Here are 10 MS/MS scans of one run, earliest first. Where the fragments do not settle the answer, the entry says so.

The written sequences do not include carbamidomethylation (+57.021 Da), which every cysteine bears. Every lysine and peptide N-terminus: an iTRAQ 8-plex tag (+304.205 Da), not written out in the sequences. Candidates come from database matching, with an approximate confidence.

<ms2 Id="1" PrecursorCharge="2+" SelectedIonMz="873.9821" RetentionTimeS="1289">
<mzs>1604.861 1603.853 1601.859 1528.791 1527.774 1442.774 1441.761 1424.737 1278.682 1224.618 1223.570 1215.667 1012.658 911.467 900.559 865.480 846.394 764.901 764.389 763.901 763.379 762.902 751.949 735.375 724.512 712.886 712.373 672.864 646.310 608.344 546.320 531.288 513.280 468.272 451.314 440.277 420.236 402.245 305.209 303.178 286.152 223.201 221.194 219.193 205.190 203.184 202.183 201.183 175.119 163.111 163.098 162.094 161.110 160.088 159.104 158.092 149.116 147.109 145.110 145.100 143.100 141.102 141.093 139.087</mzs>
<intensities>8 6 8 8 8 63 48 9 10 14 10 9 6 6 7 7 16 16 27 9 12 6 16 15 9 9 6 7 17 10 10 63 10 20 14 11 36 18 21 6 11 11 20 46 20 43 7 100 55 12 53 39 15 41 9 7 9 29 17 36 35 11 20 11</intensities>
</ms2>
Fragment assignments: 175.119 = y1 +R, 303.178 = y2 +Q, 402.245 = y3 +V, 531.288 = y4 +E, 646.310 = y5 +D, 846.394 = y7 +AE, 1278.682 = y8 +K, 468.272 = b1 +Y, 900.559 = b2 +K, 1215.667 = b5 +AED, 608.344 = b5(2+), 672.864 = b6(2+) +E, 158.092 = y1-NH3, 286.152 = y2-NH3, 513.280 = y4-H2O, 440.277 = a1, 305.209 = intact tag
Match: YKAEDEVQR selected as M+1 (0.99)
Modifications: only the fixed ones | Elemental formula: C62[13C]14H124N20[15N]2O24 | Matched intensity: 24% | Bond coverage: 7 of 8 | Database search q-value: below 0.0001 | Residues the ladder does not order: A3-E4

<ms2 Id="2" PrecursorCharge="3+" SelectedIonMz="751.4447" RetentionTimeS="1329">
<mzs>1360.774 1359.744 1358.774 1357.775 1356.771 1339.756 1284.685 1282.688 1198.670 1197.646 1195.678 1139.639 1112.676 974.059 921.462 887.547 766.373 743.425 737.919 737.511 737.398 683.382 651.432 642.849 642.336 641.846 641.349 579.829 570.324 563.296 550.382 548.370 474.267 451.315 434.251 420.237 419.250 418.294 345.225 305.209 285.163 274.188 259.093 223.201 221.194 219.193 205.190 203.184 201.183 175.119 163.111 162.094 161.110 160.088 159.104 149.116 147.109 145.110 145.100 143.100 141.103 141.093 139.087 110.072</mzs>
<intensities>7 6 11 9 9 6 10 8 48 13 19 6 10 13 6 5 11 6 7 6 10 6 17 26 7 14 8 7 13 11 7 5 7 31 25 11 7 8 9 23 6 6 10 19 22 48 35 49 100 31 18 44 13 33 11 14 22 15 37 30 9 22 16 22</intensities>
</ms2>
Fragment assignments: 451.315 = y1 +K, 550.382 = y2 +V, 651.432 = y3 +T, 887.547 = y5 +HV, 1112.676 = y8 +PGA, 434.251 = b1 +E, 563.296 = b2 +E, 1139.639 = b5 +SGK, 570.324 = b5(2+), 110.072 = Imm-H, 305.209 = intact tag
Match: EESGKPGAHVTVK selected as M+1 (0.85) or something unlisted (0.15)
Modifications: only the fixed ones | Elemental formula: C78[13C]21H167N26[15N]3O29 | Matched intensity: 15% | Bond coverage: 7 of 12 | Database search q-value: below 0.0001 | Residues the ladder does not order: S3-K5, P6-A8, H9-V10

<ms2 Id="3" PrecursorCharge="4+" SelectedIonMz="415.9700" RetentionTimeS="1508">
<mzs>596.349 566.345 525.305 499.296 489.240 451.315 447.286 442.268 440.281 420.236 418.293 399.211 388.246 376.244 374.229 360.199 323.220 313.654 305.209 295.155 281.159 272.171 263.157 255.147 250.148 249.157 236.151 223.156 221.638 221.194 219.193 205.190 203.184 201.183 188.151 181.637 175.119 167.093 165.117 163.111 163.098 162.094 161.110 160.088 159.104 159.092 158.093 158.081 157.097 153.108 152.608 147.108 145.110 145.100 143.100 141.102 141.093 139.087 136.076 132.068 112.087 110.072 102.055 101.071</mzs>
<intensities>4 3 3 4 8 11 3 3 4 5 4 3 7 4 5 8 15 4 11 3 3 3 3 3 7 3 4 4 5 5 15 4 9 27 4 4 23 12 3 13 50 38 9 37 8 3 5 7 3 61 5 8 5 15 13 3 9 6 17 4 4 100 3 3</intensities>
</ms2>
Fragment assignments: no ion series assigned
Match: no peptide assigned

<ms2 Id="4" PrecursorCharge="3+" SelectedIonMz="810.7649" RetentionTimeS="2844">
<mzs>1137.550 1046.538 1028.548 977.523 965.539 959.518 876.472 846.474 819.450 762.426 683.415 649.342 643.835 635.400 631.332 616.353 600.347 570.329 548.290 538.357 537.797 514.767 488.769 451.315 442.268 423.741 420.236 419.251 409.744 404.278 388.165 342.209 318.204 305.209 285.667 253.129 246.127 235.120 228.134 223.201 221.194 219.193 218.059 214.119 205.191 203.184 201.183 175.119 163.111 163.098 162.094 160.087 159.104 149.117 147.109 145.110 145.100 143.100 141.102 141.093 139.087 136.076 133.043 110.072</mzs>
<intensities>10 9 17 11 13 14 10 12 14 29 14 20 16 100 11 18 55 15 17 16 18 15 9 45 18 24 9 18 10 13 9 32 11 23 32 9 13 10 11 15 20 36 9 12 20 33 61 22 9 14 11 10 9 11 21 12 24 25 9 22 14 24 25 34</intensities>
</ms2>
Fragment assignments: 451.315 = y1 +K, 538.357 = y2 +S, 635.400 = y3 +P, 318.204 = y3(2+), 965.539 = y6 +GCI, 419.251 = b1 +N, 548.290 = b2 +E, 649.342 = b3 +T, 762.426 = b4 +L, 819.450 = b5 +G, 876.472 = b6 +G, 977.523 = b7 +T, 1137.550 = b8 +C, 631.332 = b3-H2O, 959.518 = b7-H2O, 228.134 = internal LGG, 388.165 = internal CLN, 133.043 = Imm-C(cam), 305.209 = intact tag
Match: NETLGGTCLNVGCIPSK selected as M+2 (0.95)
Modifications: only the fixed ones | Elemental formula: C88[13C]14H174N28[15N]2O33S2 | Matched intensity: 32% | Bond coverage: 12 of 16 | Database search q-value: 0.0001 | Residues the ladder does not order: L9-V11, G12-I14

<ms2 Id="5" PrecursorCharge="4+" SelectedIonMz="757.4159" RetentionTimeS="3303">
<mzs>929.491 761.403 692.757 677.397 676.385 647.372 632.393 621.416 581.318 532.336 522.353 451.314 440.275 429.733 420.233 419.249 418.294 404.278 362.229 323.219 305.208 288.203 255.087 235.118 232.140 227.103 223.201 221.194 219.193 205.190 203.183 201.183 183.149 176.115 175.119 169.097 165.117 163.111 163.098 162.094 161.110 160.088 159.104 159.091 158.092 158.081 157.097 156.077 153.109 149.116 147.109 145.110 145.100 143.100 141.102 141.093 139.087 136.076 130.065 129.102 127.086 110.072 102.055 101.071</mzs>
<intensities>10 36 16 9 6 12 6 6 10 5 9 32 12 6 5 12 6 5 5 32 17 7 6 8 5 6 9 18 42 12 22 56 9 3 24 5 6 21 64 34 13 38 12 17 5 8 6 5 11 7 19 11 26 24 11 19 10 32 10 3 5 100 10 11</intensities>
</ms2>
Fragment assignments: 451.314 = y1 +K, 522.353 = y2 +A, 621.416 = y3 +V, 362.229 = y7(3+), 419.249 = b1 +N, 532.336 = b2 +I, 647.372 = b3 +D, 761.403 = b4 +N, 929.491 = b6 +PA, 101.071 = Imm-Q, 102.055 = Imm-E, 110.072 = Imm-H, 136.076 = Imm-Y, 305.208 = intact tag
Match: NIDNPALADIYTEHAHQVVVAK (0.90)
Modifications: only the fixed ones | Elemental formula: C121[13C]14H216N36[15N]2O40 | Error: -3.3 ppm | Matched intensity: 29% | Bond coverage: 9 of 21 | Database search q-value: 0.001 | Residues the ladder does not order: P5-A6, L7-A15, H16-V19

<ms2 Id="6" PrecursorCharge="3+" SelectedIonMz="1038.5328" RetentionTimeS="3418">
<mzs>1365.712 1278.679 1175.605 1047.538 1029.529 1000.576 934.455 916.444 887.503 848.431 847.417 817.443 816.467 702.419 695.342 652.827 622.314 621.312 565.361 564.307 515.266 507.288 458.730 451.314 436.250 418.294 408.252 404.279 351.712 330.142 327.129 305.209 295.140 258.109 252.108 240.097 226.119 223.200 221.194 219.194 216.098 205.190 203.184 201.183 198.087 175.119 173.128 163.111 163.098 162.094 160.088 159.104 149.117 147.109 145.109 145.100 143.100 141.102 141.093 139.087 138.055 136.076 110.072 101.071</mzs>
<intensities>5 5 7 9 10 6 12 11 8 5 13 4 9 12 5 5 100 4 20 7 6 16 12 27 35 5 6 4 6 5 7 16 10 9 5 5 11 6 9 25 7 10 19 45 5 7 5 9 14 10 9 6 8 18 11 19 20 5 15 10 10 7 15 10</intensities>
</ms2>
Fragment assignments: 451.314 = y1 +K, 565.361 = y2 +N, 702.419 = y3 +H, 351.712 = y3(2+), 816.467 = y4 +N, 887.503 = y5 +A, 1000.576 = y6 +L, 1278.679 = y8 +MF, 1365.712 = y9 +S, 436.250 = b1 +M, 507.288 = b2 +A, 622.314 = b3 +D, 847.417 = b5 +PQ, 934.455 = b6 +S, 1047.538 = b7 +I, 1175.605 = b8 +Q, 916.444 = b6-H2O, 1029.529 = b7-H2O, 408.252 = a1, 198.087 = internal QS-H2O, 216.098 = internal QS, 226.119 = internal PQ, 240.097 = internal QE-H2O, 252.108 = internal NH, 258.109 = internal QE, 101.071 = Imm-Q, 110.072 = Imm-H, 305.209 = intact tag
Match: MADPQSIQESQNLSMFLANHNK selected as M+2 (0.95)
Modifications: only the fixed ones | Elemental formula: C119[13C]14H215N37[15N]2O42S2 | Matched intensity: 51% | Bond coverage: 15 of 21 | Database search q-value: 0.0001 | Residues the ladder does not order: P4-Q5, E9-L13, M15-F16

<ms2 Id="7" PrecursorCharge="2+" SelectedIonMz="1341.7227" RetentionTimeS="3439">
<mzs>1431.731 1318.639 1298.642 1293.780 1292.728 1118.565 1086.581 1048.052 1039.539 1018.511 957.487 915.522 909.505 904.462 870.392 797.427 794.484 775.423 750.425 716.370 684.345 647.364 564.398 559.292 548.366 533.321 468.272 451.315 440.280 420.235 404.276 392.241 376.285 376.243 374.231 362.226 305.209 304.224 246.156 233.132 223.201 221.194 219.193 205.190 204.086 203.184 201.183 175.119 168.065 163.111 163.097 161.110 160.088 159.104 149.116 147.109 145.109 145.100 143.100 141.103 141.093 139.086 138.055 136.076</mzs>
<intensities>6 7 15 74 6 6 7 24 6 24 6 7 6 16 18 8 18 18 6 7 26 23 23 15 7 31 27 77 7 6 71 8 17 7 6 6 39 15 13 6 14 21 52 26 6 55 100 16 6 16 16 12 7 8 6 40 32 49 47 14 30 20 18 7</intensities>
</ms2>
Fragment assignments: 451.315 = y1 +K, 564.398 = y2 +L, 794.484 = y4 +TE, 909.505 = y5 +D, 404.276 = b1 +V, 533.321 = b2 +E, 647.364 = b3 +N, 775.423 = b4 +Q, 904.462 = b5 +E, 1018.511 = b6 +N, 1318.639 = b9 +VSN, 1431.731 = b10 +L, 376.285 = a1, 305.209 = intact tag
Match: VENQENVSNLVIEDTELK selected as M+1 (0.99)
Modifications: only the fixed ones | Elemental formula: C101[13C]14H193N29[15N]2O41 | Matched intensity: 28% | Bond coverage: 12 of 17 | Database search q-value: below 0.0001 | Residues the ladder does not order: V7-N9, V11-E13, T15-E16

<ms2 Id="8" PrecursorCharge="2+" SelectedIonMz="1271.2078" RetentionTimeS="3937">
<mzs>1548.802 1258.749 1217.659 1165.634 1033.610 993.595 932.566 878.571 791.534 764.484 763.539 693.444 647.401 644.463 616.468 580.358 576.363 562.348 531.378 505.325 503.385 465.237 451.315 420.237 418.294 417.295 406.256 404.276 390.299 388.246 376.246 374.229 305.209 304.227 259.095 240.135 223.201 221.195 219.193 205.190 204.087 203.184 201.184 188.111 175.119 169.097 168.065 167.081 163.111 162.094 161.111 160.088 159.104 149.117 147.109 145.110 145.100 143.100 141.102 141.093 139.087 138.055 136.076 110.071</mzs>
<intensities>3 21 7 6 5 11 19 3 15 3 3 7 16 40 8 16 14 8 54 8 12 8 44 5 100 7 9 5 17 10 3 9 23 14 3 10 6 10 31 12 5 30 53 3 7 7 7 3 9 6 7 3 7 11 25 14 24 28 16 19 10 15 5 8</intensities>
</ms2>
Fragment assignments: 451.315 = y1 +K, 580.358 = y2 +E, 693.444 = y3 +I, 764.484 = y4 +A, 932.566 = y6 +PA, 1033.610 = y7 +T, 1548.802 = y13, 418.294 = b1 +L, 531.378 = b2 +L, 644.463 = b3 +L, 791.534 = b4 +F, 878.571 = b5 +S, 993.595 = b6 +D, 1165.634 = b8 +GN[Deamidated], 562.348 = y2-H2O, 390.299 = a1, 503.385 = a2, 616.468 = a3, 763.539 = a4, 141.102 = internal PA-CO, 169.097 = internal PA, 240.135 = internal PAA, 305.209 = intact tag
Match: LLLFSDGN[Deamidated]SQGATPAAIEK (0.85) or LLLFSDGNSQGATPAAIEK selected as M+1 (0.10)
A deamidated peptide is hard to tell from a heavier isotope of the unmodified one.
Modifications: deamidation on N8 | Elemental formula: C99[13C]14H185N27[15N]2O36 | Error: +2.5 ppm | Matched intensity: 47% | Bond coverage: 13 of 18 | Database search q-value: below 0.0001 | Residues the ladder does not order: G7-N8, S9-A12, P14-A15

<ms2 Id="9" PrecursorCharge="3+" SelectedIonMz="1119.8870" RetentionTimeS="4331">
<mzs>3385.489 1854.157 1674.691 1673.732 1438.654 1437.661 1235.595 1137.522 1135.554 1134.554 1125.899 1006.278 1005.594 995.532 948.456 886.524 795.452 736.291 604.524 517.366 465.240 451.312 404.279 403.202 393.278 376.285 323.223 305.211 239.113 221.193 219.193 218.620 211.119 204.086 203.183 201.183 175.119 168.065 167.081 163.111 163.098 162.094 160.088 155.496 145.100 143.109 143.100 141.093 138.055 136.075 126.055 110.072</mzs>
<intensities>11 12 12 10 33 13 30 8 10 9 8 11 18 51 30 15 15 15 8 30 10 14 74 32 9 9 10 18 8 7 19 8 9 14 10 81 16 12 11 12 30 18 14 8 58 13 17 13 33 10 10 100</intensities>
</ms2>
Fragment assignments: 175.119 = y1 +R, 403.202 = y3 +NN, 948.456 = y8, 1134.554 = y10 +SV, 1235.595 = y11 +T, 1437.661 = y13 +SD, 404.279 = b1 +V, 517.366 = b2 +L, 795.452 = b4 +YD, 995.532 = b6 +AE, 376.285 = a1, 211.119 = internal TH-CO, 239.113 = internal TH, 110.072 = Imm-H, 136.075 = Imm-Y, 305.211 = intact tag, 1135.554 = y10 13C, 1438.654 = y13 13C
Match: VLYDAELSQMQTHVSDTSVVLSMDNNR selected as M+1 (0.90)
Modifications: only the fixed ones | Elemental formula: C134[13C]7H230N39[15N]O50S2 | Matched intensity: 47% | Bond coverage: 10 of 26 | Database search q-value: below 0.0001 | Residues the ladder does not order: Y3-D4, A5-E6, L7-V14, S15-D16, S18-V19, V20-D24

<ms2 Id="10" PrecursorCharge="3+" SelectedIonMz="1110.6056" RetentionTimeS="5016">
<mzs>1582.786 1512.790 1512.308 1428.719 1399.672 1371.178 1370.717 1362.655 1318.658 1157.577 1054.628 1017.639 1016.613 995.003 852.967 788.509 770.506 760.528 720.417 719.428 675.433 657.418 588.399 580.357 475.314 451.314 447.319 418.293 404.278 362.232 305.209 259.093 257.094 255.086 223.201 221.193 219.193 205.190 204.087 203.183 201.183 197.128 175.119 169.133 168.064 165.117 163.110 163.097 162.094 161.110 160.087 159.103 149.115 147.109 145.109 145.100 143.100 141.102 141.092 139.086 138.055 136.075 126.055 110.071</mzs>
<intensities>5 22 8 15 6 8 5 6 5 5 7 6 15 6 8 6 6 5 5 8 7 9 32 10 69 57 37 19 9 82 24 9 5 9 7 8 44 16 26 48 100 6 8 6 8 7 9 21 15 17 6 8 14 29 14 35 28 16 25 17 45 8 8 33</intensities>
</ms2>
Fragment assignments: 451.314 = y1 +K, 580.357 = y2 +E, 1054.628 = y6, 1370.717 = y21(2+), 362.232 = b1 +G, 475.314 = b2 +I, 588.399 = b3 +I, 675.433 = b4 +S, 788.509 = b5 +I, 1016.613 = b7 +LD, 1318.658 = y20-NH3(2+), 657.418 = b4-H2O, 770.506 = b5-H2O, 447.319 = a2, 305.209 = intact tag
Match: GIISILDEECLRPGEATDLTFLEK selected as M+2 (0.90)
Modifications: only the fixed ones | Elemental formula: C133[13C]14H243N35[15N]2O47S | Matched intensity: 32% | Bond coverage: 9 of 23 | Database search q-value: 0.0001 | Residues the ladder does not order: L6-D7, E8-D18, L19-L22

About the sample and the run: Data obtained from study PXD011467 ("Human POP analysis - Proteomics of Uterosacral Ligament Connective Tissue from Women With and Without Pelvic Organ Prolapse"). Derived from Homo sapiens. The study looks for proteins that differ in uterosacral ligament connective tissue between women with pelvic organ prolapse and control women. Tissue from four prolapse patients and four controls was labelled with iTRAQ, and the labelled samples were pooled and analysed together; candidates were checked by western blot. Sample details: material: uterosacral ligament connective tissue. The enzyme used for digestion was trypsin. MS/MS acquired on Q Exactive.